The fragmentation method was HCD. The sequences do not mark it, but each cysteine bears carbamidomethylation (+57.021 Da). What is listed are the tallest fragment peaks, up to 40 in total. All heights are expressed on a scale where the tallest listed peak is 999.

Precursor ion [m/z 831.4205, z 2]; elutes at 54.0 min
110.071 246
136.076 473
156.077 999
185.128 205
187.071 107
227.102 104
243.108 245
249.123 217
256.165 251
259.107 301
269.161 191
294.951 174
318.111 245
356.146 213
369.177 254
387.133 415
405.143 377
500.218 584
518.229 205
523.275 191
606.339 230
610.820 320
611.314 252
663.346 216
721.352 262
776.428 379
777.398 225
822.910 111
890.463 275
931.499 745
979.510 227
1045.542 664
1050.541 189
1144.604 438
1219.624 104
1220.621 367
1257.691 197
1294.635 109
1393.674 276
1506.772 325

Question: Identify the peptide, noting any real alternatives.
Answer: DAMSLVNPLDHSLIH (secure)

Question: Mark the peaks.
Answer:
| m/z | ion |
|---|---|
| 110.071 | imm. H |
| 156.077 | y1 |
| 187.071 | b2 |
| 269.161 | y2 |
| 318.111 | b3 |
| 387.133 | b4-H2O |
| 405.143 | b4 |
| 500.218 | b5-H2O |
| 518.229 | b5 |
| 523.275 | y9^2+ |
| 606.339 | y5 |
| 663.346 | int(PLDHSL) |
| 822.910 | p-NH3^2+ |
| 931.499 | y8 |
| 1045.542 | y9 |
| 1144.604 | y10 |
| 1257.691 | y11 |
| 1393.674 | b13 |
| 1506.772 | b14 |

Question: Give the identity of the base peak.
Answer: m/z 156.077 = y1; the last residue (H), charge 1+.

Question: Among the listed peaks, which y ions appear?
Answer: y1, y2, y5, y8, y9, y10 and y11.

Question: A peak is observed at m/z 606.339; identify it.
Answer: What appears at m/z 606.339 is y5, namely the last 5 residues (HSLIH), charge 1+.

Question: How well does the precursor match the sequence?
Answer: +1.3 ppm, based on a calculated m/z of 831.4194.